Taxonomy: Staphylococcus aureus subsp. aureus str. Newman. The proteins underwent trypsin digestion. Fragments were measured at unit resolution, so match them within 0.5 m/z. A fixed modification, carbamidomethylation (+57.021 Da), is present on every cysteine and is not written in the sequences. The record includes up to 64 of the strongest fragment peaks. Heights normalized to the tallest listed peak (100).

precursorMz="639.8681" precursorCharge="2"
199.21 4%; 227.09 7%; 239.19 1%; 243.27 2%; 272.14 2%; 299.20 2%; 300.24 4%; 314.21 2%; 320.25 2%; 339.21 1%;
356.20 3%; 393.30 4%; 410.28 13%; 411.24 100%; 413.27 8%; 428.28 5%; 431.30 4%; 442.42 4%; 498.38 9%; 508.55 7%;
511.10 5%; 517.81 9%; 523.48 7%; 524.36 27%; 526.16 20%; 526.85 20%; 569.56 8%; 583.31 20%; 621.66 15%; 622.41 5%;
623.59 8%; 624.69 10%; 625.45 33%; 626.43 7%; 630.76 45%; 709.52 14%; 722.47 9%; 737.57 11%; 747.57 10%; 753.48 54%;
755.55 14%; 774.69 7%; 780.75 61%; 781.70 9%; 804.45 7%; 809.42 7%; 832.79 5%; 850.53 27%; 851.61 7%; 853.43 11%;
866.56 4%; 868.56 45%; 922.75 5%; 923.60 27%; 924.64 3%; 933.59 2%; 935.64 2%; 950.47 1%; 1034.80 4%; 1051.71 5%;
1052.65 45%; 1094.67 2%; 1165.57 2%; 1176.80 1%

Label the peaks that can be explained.
a2	199.21
b2	227.09
y2	314.21
b3	356.20
y3-H2O	393.30
y3	411.24
b4	413.27
a5	498.38
y9-H2O²⁺	517.81
y4	524.36
y9²⁺	526.85
y10²⁺	583.31
y5	625.45
precursor-H2O²⁺	630.76
b7-H2O	737.57
y6	753.48
b7	755.55
b8-H2O	850.53
y7	866.56
b8	868.56
y8	923.60
y8 isotope	924.64
y9	1052.65
b10	1094.67

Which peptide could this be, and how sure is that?
ILEGLQTLPER(+10)
P(correct): 99%
Alternatives: none found

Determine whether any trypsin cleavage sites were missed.
No missed sites.

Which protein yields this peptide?
DinB-like domain-containing protein (NWMN_2591, A0A0H3KAS7), residues 92 to 102.

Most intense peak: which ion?
The ion y3 gives the peak at m/z 411.24; it corresponds to the last 3 residues (PER), charge 1+.

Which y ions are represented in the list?
y2, y3, y4, y5, y6, y7, y8, y9 and y10.